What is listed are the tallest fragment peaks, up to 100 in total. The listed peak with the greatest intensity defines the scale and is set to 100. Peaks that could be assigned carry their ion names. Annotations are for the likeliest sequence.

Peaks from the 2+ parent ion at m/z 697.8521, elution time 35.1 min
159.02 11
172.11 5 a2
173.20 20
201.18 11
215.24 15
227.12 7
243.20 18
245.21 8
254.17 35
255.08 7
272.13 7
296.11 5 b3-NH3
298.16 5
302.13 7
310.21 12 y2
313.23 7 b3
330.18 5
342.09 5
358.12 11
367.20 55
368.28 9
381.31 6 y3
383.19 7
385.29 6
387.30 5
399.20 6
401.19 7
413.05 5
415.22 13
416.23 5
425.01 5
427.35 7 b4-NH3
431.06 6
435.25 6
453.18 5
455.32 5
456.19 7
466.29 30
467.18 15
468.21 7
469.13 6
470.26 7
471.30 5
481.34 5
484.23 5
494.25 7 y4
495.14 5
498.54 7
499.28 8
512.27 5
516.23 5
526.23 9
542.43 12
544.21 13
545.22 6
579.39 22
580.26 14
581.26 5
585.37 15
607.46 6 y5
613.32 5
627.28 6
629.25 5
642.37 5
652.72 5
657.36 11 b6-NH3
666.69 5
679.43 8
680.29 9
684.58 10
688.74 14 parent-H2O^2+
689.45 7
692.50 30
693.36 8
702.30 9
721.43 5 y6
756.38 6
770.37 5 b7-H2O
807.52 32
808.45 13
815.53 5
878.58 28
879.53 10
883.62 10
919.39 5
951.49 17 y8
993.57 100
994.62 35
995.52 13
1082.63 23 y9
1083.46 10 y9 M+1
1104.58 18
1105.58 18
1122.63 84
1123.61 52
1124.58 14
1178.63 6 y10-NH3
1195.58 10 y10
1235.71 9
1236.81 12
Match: QAIMDDNLLAYK
Match probability: 0.90
Other possibilities: none
Modifications: none; Theoretical neutral mass: 1393.6912 Da; Mass error: -1.1 ppm; Bond coverage: 8 of 11; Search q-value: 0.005; Order not shown by the fragments: Q1-A2, Y11-K12

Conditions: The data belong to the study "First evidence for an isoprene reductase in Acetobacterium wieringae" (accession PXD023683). The sample: organism: enrichment culture (Acetobacterium wieringae and Comamonas sp.); material: cells; medium: H2/bicarbonate minimal medium; treatment: isoprene; time: 10 days. The digestion used trypsin. Instrument: Orbitrap Fusion Lumos (fragmentation by HCD). Low-resolution MS/MS; allow 0.5 m/z on fragment masses.